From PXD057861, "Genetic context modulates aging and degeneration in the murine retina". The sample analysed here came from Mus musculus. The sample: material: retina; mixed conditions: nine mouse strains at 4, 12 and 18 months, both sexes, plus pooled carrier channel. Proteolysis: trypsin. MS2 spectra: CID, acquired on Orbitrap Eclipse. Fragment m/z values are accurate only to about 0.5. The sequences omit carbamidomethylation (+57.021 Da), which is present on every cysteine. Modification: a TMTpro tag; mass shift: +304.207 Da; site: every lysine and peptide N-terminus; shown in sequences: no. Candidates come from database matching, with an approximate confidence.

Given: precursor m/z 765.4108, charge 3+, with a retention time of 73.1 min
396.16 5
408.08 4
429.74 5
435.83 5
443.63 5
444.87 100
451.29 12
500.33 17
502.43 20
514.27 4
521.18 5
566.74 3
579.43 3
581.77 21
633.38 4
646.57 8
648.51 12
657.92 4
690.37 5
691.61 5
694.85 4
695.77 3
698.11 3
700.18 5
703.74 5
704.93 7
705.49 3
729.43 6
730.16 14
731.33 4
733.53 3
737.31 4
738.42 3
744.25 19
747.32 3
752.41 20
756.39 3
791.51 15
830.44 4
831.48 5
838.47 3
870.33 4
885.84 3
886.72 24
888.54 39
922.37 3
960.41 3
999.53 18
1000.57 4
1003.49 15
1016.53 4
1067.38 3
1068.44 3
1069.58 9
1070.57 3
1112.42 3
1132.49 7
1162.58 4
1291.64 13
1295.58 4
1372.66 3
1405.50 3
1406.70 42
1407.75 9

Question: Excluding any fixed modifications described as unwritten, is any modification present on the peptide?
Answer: No modifications to list.

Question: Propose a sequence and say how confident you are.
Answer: AAGEGPVLYEDPPDQK (high, 99%)

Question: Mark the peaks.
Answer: 451.29: y1 +K, 579.43: y2 +Q, 791.51: y4 +PD, 396.16: y4++, 888.54: y5 +P, 444.87: y5++, 1003.49: y6 +D, 502.43: y6++, 1132.49: y7 +E, 566.74: y7++, 1295.58: y8 +Y, 648.51: y8++, 704.93: y9++ +L, 831.48: y12++ +GPV, 633.38: b4, 690.37: b5 +G, 999.53: b8 +PVL, 500.33: b8++, 1162.58: b9 +Y, 581.77: b9++, 1291.64: b10 +E, 1406.70: b11 +D, 752.41: b12++ +P, 694.85: b11-H2O++, 1000.57: b8 13C, 1407.75: b11 13C

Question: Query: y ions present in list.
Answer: y1, y2, y4, y5, y6, y7, y8, y9 and y12.

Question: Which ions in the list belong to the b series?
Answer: b4, b5, b8, b9, b10, b11 and b12.

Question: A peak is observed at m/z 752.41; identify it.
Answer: It is b12++ at m/z 752.41: the first 12 residues (AAGEGPVLYEDP), charge 2+.

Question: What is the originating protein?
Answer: DNA repair nuclease/redox regulator APEX1 (Apex1, P28352), residues 36 to 51.